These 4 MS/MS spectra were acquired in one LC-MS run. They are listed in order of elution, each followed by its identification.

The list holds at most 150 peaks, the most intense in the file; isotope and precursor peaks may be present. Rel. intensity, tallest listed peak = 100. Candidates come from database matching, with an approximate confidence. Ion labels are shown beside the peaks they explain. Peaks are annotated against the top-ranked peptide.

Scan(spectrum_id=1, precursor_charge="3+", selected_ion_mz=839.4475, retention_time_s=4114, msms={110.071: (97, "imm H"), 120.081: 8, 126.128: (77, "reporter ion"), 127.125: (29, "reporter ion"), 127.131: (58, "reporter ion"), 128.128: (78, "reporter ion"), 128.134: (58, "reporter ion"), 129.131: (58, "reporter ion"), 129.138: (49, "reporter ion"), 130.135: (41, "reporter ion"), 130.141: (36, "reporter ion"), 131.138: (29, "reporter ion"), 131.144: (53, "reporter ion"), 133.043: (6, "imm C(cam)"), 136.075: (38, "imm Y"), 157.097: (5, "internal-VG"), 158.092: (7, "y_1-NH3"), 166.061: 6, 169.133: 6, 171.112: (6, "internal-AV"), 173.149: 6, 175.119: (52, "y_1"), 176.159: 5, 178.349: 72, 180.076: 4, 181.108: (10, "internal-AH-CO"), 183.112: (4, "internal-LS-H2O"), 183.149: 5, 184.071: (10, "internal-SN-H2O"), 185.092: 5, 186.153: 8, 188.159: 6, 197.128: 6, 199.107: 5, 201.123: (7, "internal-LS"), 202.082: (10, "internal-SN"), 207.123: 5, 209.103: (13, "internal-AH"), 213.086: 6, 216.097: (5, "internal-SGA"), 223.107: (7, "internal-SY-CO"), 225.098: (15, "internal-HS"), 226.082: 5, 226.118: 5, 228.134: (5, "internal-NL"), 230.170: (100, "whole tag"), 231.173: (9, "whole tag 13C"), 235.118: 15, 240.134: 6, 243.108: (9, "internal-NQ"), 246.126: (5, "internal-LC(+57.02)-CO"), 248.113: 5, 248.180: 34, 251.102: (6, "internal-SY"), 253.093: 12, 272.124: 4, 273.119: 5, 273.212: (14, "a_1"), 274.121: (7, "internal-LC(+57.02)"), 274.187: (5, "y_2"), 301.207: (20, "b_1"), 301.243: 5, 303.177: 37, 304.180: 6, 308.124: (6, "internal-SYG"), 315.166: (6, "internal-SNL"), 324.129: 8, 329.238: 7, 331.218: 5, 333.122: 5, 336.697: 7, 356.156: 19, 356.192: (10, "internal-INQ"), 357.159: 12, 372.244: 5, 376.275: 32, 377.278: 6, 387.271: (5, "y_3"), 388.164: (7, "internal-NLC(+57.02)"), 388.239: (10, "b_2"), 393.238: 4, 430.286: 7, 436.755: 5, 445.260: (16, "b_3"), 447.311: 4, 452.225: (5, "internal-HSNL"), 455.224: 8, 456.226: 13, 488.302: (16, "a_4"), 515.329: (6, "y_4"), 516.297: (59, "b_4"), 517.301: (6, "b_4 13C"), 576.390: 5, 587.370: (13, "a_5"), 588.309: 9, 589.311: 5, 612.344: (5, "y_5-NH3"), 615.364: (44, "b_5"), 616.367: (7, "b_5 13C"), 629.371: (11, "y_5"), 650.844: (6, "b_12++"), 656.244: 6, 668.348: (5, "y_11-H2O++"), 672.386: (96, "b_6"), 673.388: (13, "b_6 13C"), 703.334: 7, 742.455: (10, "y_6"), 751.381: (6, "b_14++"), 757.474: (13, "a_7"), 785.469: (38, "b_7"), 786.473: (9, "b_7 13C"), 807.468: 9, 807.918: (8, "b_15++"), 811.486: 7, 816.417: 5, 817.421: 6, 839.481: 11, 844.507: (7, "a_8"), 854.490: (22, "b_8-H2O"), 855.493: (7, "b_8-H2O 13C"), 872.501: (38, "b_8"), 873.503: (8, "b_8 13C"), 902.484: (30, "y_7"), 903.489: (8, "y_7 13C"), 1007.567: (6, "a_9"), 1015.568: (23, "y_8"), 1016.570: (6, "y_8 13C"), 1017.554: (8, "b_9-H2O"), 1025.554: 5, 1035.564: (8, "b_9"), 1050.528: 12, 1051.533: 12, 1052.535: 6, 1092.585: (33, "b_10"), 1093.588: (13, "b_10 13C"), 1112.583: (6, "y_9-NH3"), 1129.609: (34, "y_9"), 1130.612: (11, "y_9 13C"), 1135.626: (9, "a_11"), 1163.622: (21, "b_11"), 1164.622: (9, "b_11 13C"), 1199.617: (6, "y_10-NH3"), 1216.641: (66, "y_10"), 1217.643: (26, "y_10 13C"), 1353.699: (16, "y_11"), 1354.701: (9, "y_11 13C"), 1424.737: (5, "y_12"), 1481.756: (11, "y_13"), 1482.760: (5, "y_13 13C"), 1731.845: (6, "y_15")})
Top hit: (+229.16)-ASGAVGLSYGAHSNLC(+57.02)INQLVR (prob. 99%)
Precursor error: +1.5 ppm
Intensity explained: 78%
Bonds covered: 21 of 21
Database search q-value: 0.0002
Species: Homo sapiens
Precursor neutral mass: 2515.321 Da

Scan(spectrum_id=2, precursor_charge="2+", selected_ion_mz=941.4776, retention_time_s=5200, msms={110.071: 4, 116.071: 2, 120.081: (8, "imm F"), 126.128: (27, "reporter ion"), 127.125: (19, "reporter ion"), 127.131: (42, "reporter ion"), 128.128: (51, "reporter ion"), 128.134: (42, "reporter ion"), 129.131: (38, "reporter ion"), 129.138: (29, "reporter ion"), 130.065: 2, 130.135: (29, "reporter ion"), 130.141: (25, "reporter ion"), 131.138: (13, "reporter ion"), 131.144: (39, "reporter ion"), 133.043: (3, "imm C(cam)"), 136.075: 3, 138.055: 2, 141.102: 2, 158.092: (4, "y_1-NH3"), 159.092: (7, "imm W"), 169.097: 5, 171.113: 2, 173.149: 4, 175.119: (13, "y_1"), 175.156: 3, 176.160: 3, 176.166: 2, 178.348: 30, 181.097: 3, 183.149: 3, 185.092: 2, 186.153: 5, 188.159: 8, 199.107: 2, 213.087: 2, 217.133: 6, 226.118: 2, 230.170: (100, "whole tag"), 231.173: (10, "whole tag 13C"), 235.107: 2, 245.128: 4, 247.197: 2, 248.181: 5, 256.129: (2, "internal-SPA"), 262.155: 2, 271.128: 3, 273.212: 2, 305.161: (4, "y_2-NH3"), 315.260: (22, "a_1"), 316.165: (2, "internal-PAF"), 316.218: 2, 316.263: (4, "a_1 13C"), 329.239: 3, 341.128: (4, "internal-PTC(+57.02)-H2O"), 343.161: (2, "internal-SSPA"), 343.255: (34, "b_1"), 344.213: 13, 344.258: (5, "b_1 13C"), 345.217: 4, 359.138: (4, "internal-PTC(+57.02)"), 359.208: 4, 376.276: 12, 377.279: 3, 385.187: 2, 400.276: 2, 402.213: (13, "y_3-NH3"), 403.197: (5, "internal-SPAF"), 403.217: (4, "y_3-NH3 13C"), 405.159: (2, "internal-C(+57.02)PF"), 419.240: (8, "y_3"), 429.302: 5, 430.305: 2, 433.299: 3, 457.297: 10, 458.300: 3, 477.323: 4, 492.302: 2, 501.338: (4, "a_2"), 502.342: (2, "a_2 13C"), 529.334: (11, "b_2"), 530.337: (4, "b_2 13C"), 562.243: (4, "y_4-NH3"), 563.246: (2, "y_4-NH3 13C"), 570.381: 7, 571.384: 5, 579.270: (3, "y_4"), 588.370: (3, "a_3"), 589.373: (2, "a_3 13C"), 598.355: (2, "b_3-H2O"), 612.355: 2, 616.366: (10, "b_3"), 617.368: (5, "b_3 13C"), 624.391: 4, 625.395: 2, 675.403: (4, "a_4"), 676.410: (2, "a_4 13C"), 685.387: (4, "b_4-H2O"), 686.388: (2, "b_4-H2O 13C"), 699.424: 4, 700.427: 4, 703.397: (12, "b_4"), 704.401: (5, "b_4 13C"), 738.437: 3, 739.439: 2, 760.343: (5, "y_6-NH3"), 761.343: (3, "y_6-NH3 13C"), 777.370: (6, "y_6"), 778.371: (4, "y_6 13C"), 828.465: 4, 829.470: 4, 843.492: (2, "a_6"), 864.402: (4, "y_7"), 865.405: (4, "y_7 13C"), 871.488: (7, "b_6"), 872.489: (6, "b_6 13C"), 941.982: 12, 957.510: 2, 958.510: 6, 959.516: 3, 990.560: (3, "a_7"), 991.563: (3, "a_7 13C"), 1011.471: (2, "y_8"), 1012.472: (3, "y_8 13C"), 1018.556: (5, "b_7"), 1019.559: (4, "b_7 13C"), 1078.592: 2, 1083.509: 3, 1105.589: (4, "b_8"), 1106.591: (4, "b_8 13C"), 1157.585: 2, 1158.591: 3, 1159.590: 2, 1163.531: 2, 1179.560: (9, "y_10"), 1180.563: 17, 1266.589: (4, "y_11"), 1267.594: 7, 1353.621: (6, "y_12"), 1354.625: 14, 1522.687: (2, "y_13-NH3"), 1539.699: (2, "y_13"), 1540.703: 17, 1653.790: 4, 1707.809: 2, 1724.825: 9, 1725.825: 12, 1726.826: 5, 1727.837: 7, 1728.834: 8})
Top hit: (+229.16)-LWSSPAFSPTC(+57.02)PFR (prob. 99%)
Precursor error: -2.1 ppm
Intensity explained: 68%
Bonds covered: 10 of 13
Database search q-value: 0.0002
Precursor neutral mass: 1880.941 Da
Probable second peptide in the scan: (+229.16)-NLLEEEWNFTK(+229.16) (2+), giving y_1 376.276, b_2 457.297, y_2 477.323, b_3 570.381, y_3 624.391, b_4 699.424, y_4 738.437, b_5 828.465, b_6 957.510

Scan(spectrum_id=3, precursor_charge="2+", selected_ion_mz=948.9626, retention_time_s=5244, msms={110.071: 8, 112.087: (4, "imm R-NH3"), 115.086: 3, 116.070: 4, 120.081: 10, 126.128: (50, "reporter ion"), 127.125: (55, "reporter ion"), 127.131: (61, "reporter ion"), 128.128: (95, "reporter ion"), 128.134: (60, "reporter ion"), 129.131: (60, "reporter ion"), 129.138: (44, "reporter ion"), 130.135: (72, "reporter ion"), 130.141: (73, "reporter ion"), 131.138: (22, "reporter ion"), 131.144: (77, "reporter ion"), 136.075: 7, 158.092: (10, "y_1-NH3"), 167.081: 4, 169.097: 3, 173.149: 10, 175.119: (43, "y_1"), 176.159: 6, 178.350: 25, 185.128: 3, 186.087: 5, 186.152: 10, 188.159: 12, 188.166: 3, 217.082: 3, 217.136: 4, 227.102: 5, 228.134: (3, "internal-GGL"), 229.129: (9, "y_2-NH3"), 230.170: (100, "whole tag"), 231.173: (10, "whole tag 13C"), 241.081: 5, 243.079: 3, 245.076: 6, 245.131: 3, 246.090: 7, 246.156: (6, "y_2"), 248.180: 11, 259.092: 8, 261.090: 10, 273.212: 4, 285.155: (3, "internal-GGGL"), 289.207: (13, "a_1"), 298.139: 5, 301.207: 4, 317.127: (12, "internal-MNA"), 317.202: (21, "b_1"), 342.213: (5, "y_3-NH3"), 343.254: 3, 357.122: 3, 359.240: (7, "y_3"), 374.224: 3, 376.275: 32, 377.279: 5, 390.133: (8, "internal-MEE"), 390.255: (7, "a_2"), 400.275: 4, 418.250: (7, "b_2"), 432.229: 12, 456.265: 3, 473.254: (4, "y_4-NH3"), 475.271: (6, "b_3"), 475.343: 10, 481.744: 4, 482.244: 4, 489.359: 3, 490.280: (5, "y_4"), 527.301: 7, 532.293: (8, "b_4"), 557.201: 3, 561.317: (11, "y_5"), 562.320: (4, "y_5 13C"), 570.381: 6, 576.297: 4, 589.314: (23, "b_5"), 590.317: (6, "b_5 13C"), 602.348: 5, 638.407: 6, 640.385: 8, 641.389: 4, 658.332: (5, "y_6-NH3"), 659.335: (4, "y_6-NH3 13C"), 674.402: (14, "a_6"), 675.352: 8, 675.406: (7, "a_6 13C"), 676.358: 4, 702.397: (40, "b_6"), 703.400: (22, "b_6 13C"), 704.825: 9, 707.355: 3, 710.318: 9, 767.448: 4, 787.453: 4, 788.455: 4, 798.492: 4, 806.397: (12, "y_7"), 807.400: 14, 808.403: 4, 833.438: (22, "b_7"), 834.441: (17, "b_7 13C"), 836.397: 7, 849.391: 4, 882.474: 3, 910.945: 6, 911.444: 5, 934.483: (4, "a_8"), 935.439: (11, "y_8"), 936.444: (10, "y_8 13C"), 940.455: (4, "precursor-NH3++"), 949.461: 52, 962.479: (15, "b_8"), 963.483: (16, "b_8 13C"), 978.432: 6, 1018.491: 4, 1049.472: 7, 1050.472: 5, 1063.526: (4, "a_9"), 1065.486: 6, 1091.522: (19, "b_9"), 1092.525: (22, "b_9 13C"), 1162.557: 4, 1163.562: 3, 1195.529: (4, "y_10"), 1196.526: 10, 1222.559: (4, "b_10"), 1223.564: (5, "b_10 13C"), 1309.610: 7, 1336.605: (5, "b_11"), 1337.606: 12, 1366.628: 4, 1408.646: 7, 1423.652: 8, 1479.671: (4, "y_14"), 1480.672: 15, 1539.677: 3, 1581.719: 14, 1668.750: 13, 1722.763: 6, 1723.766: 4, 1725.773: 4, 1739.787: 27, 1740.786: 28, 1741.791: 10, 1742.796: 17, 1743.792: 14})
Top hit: (+229.16)-STGGGLMEEMNAMLAR (prob. 99%)
Precursor error: +0.0 ppm
Intensity explained: 64%
Bonds covered: 15 of 15
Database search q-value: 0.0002
Species: Mus musculus
Precursor neutral mass: 1895.911 Da

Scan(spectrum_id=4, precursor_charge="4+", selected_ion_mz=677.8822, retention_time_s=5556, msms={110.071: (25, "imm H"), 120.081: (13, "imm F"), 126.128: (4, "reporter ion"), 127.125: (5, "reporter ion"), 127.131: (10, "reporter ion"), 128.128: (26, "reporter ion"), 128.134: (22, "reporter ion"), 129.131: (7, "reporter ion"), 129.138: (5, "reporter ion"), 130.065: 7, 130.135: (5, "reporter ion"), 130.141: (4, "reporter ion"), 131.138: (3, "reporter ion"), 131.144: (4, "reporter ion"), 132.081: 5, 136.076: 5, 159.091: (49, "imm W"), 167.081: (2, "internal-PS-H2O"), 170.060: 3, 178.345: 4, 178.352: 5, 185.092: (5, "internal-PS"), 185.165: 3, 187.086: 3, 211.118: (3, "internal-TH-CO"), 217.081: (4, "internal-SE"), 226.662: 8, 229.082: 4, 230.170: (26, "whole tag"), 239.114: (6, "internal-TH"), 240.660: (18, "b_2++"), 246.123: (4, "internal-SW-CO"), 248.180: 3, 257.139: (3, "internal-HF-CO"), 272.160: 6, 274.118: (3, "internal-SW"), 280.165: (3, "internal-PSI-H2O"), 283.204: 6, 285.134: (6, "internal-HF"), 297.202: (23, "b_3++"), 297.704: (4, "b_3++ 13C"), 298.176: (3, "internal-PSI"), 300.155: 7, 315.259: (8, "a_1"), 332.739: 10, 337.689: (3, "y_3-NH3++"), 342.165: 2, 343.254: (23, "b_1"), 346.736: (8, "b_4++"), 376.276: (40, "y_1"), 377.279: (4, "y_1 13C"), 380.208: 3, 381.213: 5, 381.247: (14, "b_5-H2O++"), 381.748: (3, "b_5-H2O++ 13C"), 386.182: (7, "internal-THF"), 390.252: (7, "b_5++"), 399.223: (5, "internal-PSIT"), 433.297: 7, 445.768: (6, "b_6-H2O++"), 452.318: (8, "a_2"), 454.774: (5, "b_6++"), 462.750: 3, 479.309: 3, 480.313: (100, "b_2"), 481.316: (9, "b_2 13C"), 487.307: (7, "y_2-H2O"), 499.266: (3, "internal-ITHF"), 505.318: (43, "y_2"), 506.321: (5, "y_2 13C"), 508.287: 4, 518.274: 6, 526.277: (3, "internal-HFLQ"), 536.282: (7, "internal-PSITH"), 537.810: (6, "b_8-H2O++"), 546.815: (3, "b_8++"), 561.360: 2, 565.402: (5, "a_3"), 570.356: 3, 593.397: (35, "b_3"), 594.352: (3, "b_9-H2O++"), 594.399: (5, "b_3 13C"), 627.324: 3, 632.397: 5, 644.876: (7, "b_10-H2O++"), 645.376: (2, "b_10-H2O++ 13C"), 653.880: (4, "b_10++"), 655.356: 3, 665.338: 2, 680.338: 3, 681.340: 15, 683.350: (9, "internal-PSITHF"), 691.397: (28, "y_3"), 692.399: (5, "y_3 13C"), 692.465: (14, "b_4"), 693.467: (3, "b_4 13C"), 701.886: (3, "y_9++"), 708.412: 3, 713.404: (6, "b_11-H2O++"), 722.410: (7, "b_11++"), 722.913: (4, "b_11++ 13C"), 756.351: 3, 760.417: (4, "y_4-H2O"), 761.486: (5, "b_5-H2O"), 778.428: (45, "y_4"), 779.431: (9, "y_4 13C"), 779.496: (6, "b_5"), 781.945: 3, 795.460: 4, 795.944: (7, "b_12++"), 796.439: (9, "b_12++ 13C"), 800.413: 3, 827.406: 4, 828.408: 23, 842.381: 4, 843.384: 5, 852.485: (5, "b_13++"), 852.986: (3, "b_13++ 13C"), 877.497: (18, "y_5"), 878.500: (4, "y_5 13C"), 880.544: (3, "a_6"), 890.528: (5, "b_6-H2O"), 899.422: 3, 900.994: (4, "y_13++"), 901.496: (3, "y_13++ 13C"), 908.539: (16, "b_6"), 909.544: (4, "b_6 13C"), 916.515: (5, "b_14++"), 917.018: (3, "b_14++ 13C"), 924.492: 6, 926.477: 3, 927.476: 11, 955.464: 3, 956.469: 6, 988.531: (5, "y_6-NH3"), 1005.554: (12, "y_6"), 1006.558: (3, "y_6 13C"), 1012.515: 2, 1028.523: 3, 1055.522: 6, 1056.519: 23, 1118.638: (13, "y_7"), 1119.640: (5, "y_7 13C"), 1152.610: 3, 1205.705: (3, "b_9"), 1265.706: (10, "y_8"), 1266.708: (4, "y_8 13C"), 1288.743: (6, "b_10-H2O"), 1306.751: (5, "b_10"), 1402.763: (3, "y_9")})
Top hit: (+229.16)-IHLVSEPSITHFLQVSWEK(+229.16) (prob. 99%)
Precursor error: -3.9 ppm
Intensity explained: 79%
Bonds covered: 17 of 18
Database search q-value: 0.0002
Species: Homo sapiens
Precursor neutral mass: 2707.500 Da

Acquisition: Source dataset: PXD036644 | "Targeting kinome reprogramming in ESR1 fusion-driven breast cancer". The study covers Homo sapiens and Mus musculus. The sample: material: patient-derived xenograft tumor; clinical group: ER-positive breast cancer; fraction: 05. Enzymatic digestion was performed using trypsin. Instrument: LTQ Orbitrap; fragmentation: HCD.